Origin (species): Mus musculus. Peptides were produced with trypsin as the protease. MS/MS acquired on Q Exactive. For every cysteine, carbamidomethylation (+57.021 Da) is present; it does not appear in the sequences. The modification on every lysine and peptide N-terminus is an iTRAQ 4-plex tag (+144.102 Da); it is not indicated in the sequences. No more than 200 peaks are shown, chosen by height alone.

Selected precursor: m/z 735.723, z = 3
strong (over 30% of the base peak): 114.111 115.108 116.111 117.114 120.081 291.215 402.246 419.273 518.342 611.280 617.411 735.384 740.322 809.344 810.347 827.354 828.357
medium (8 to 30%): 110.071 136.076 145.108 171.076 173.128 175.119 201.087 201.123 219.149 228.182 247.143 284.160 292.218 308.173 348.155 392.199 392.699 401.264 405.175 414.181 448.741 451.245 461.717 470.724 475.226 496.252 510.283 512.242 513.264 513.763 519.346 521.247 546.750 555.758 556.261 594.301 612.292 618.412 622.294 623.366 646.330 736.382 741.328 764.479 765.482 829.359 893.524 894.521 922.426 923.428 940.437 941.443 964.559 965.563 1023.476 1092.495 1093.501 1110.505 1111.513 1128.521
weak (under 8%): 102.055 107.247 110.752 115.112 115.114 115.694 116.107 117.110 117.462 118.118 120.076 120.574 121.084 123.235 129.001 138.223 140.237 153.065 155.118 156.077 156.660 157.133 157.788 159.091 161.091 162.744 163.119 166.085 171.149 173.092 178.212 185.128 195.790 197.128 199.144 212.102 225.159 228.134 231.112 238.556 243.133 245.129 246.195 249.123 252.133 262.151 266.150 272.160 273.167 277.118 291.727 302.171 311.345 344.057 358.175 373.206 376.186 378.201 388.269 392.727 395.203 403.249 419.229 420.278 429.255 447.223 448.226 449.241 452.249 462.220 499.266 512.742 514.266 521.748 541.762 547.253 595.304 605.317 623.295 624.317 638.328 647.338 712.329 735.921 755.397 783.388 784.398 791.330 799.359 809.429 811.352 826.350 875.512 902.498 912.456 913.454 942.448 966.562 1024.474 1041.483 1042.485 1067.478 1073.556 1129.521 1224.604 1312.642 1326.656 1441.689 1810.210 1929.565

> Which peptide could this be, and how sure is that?
* YSTDESITSLAEFVVQK - high

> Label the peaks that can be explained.
b6: 827.354
y1: 291.215
b6-H2O: 809.344
y3: 518.342
b4: 611.280
y2-NH3: 402.246
b5: 740.322
y2: 419.273
tag reporter: 117.114
F immonium: 120.081
tag reporter: 116.111
tag reporter: 115.108
b6 isotope: 828.357
tag reporter: 114.111
y4: 617.411
b6-H2O isotope: 810.347
y5: 764.479
b9-H2O: 1110.505
b7-H2O: 922.426
y2-H2O: 401.264
b7: 940.437
y6: 893.524
y7: 964.559
whole tag: 145.108
y3 isotope: 519.346
b5 isotope: 741.328
b8-H2O: 1023.476
internal-SI-CO: 173.128
internal-AE: 201.087
b9-H2O isotope: 1111.513
internal-SIT-H2O: 284.160
y5 isotope: 765.482
y7 isotope: 965.563
b7-H2O isotope: 923.428
internal-AEF: 348.155
y6 isotope: 894.521
y1 isotope: 292.218
internal-SI: 201.123
b3: 496.252
b6 2nd isotope: 829.359
internal-FV-CO: 219.149
b7 isotope: 941.443
b1: 308.173
b9: 1128.521
y4 isotope: 618.412
internal-FV: 247.143
Y immonium: 136.076
internal-EF: 277.118
internal-EF-CO: 249.123
b8: 1041.483
y2-NH3 isotope: 403.249
internal-AEFV: 447.223
b2: 395.203
y6-H2O: 875.512
internal-SIT: 302.171
internal-SLA: 272.160
internal-LA: 185.128
a6: 799.359
b6-H2O 2nd isotope: 811.352
internal-EFV: 376.186
b7 2nd isotope: 942.448
y2 isotope: 420.278
b8-H2O isotope: 1024.474
internal-LA-CO: 157.133
internal-VV-CO: 171.149
b11: 1312.642
y7 2nd isotope: 966.562
b8 isotope: 1042.485
b9 isotope: 1129.521
b12: 1441.689
E immonium: 102.055
internal-VV: 199.144
internal-EFV-H2O: 358.175
tag reporter: 115.112
internal-AE-CO: 173.092
a5: 712.329
tag reporter: 116.107
internal-VQ: 228.134
internal-AEFV isotope: 448.226
internal-TSLA: 373.206
tag reporter isotope: 118.118
tag reporter: 117.110
tag reporter: 115.114
F immonium isotope: 121.084

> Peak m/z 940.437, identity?
Ion b7 is the peak at m/z 940.437: the first 7 residues (YSTDESI), charge 1+.

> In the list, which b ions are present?
b1, b2, b3, b4, b5, b6, b7, b8, b9, b11 and b12.

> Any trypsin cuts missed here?
None were missed.

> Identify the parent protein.
DnaJ heat shock protein family (Hsp40) member C13 (Dnajc13, D4AFX7), residues 226 to 242.